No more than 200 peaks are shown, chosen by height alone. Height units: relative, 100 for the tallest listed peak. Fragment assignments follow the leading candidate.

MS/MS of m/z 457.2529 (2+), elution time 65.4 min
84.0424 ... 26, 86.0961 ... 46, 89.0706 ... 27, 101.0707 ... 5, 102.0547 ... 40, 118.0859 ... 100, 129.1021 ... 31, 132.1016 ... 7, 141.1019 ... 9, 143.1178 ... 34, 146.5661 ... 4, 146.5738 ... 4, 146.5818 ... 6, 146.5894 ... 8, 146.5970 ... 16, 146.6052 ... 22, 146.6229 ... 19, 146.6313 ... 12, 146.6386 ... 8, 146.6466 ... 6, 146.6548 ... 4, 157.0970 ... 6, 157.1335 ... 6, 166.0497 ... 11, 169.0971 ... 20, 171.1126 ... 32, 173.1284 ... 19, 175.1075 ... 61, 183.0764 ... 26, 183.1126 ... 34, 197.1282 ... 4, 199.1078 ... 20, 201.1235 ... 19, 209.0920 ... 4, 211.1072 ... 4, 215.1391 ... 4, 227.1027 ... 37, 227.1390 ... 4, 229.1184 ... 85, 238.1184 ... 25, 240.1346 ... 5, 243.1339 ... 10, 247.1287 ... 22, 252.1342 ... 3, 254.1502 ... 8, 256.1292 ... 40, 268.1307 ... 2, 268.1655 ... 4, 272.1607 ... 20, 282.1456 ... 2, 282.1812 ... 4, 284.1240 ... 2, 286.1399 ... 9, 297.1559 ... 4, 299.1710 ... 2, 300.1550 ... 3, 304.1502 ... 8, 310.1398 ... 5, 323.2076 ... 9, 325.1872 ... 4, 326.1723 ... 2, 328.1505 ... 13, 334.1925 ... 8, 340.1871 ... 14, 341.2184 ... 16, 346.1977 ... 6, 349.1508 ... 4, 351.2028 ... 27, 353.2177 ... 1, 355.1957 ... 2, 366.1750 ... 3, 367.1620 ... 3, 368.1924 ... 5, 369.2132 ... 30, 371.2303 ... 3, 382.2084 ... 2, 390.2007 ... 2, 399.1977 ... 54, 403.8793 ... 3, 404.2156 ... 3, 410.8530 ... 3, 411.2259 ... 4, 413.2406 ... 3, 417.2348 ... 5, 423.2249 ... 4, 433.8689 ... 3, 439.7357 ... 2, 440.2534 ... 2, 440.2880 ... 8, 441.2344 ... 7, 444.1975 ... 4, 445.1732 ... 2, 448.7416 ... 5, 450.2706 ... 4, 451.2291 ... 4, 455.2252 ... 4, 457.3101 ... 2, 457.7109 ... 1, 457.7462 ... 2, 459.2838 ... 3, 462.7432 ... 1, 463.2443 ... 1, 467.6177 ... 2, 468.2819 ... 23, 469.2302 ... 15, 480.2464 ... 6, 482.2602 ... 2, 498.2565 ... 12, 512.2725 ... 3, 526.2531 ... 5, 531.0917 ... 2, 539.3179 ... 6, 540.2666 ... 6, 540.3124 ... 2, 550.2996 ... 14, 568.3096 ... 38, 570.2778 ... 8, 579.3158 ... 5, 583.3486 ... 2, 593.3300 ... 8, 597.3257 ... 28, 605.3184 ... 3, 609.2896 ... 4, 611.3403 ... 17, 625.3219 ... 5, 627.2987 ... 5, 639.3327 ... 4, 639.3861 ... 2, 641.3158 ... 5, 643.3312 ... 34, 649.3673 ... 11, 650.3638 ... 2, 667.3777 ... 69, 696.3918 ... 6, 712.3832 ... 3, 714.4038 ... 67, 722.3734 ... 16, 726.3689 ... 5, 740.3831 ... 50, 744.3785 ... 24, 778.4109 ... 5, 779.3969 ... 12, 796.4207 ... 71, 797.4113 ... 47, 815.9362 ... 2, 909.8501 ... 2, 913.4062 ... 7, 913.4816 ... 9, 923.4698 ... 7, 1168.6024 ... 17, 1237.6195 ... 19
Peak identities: 118.0859 y1, 229.1184 y2-18, 796.4207 b8, 667.3777 b7, 714.4038 y7, 86.0961 imm L/I, 102.0547 imm E, 256.1292 int PAS, 568.3096 b6, 369.2132 int PASL, 597.3257 int PASLVE, 183.0764 b2-17, 238.1184 int PAS-18, 468.2819 int PASLV, 247.1287 y2, 272.1607 int ASL, 550.2996 b6-18, 779.3969 b8-17, 649.3673 b7-18, 254.1502 int ASL-18, 346.1977 y3, 696.3918 y7-18, 448.7416 precursor-17(2+), 368.1924 b4, 101.0707 imm Q, 778.4109 b8-18, 455.2252 b5, 297.1559 b3, 459.2838 y4, 371.2303 int ASLV, 540.3124 a6, 639.3861 a7
Possible sequences:
1) AQPASLVEV - 95%
Monoisotopic mass: 912.4916 Da
Precursor mass error: -0.4 ppm
Bonds covered: 7 of 8
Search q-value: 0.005
From protein: Cullin-associated NEDD8-dissociated protein 2 (CAND2, O75155)
Observed mass: 912.491 Da
Residues whose order the peaks leave open: A1-Q2

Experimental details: The sample originates from Homo sapiens. Sample conditions: run type: fraction series; strain: SK-N-MC expressing HLA-A*02:01; material: cells; health: Ewing sarcoma; treatment: untreated; extract: HLA class I peptides (bb7.2 immunoprecipitation); fraction: 8. Protease: none. Analysis was carried out on Orbitrap Fusion.